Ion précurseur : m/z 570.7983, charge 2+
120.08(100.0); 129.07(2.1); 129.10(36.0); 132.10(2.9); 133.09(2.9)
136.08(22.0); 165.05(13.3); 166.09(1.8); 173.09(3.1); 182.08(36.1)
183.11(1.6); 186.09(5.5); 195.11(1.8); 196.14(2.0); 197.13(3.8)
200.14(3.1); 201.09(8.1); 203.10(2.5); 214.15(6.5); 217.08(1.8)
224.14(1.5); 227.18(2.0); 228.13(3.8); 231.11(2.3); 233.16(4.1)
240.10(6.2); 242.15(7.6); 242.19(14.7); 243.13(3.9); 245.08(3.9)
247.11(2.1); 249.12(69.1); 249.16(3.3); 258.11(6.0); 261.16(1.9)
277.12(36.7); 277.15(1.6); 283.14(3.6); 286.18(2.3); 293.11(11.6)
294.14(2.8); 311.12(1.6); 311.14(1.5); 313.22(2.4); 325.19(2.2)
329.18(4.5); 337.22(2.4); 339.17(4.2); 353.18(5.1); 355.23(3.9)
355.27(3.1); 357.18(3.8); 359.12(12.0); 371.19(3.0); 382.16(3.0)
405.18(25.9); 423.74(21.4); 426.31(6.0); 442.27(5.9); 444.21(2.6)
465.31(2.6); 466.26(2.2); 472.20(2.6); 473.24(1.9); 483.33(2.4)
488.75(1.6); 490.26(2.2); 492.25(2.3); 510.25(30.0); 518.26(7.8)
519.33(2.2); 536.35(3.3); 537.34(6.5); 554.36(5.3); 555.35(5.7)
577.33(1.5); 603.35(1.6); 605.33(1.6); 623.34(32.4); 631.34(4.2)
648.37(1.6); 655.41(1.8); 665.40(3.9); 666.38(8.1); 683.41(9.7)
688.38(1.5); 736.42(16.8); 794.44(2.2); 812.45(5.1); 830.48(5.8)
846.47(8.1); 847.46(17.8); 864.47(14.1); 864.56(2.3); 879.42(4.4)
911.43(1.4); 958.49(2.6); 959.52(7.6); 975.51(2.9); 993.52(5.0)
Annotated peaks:
120.08  immonium F
136.08  immonium Y
173.09  int AE-CO
182.08  y1
200.14  int KA
201.09  int AE
214.15  int QI-CO
227.18  int IL
240.10  int EQ-H2O
242.15  int QI
242.19  int LK
249.12  a2
258.11  int EQ
277.12  b2
293.11  y2-H2O
311.12  y2
313.22  int LKA
329.18  int KAE
353.18  int EQI-H2O
355.23  int QIL
355.27  int ILK
371.19  int EQI
382.16  y3
405.18  b3
423.74  y7-H2O^2
426.31  int ILKA
442.27  int LKAE
483.33  int QILK
488.75  y8-NH3^2
490.26  a4
492.25  y4-H2O
510.25  y4
518.26  b4
603.35  a5
605.33  y5-H2O
623.34  y5
631.34  b5
736.42  y6
830.48  b7
846.47  y7-H2O
847.46  y7-NH3
864.47  y7
959.52  b8
975.51  y8-H2O
993.52  y8
Best match: FEQILKAEY, probability 99%
Modified residues: none | Share of listed intensity explained: 72% | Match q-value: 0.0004 | Order not shown by the fragments: none

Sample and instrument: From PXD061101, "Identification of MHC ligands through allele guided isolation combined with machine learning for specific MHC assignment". Sampled organism(s): Homo sapiens. Sample conditions: strain: LP-1; material: cell line MHC class I immunopeptides; extract: 20% acetonitrile C18 elution. The samples were not digested with a protease. Acquisition details: instrument Q Exactive, fragmentation HCD.